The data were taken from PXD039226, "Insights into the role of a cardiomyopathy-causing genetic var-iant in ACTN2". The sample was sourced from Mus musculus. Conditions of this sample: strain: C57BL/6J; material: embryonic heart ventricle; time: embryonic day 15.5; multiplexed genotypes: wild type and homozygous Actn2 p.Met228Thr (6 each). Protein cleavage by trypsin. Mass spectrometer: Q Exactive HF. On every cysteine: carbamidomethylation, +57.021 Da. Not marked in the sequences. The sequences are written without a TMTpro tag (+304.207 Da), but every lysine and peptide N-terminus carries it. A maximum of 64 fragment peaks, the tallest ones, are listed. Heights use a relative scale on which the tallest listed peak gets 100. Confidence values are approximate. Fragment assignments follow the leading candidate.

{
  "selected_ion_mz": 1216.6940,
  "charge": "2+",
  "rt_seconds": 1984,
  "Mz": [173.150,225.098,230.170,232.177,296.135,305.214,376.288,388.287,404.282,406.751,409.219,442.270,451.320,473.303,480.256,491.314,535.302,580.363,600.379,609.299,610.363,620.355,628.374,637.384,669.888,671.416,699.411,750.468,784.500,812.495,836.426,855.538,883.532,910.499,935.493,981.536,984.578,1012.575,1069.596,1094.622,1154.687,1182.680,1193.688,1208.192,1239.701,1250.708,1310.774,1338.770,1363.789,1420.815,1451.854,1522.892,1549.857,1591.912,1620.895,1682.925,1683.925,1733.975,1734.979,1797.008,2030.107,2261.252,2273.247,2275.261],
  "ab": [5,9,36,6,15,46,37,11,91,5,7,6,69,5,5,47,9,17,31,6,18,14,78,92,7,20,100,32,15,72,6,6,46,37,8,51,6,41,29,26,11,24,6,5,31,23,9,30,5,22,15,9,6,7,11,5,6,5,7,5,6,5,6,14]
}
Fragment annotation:
y1 451.320
y2 580.363
y3 637.384
y4 750.468
y5 910.499
y6 981.536
y7 1094.622
y8 1193.688
y9 1250.708
y10 1363.789
y11 1420.815
y12 1549.857
y13 1620.895
y14 1733.975
b1 404.282
b2 491.314
b3 628.374
b4 699.411
b5 812.495
b6 883.532
b7 1012.575
b8 1069.596
b9 1182.680
b10 1239.701
b10++ 620.355
b11 1338.770
b11++ 669.888
b12 1451.854
b13 1522.892
b14 1682.925
b2-H2O 473.303
b3-H2O 610.363
a1 376.288
a3 600.379
a4 671.416
a5 784.500
a6 855.538
a7 984.578
a9 1154.687
a11 1310.774
parent-NH3++ 1208.192
SH internal 225.098
SHA internal 296.135
SHAL internal 409.219
cleaved tag 305.214
b14 iso1 1683.925
y14 iso1 1734.979
Sequences that fit: {"VSHALAEGLGVIACIGEK": 0.99}
PTMs: only the fixed ones; Monoisotopic mass: 2431.3754 Da; Error: -0.8 ppm; Explained intensity: 90%; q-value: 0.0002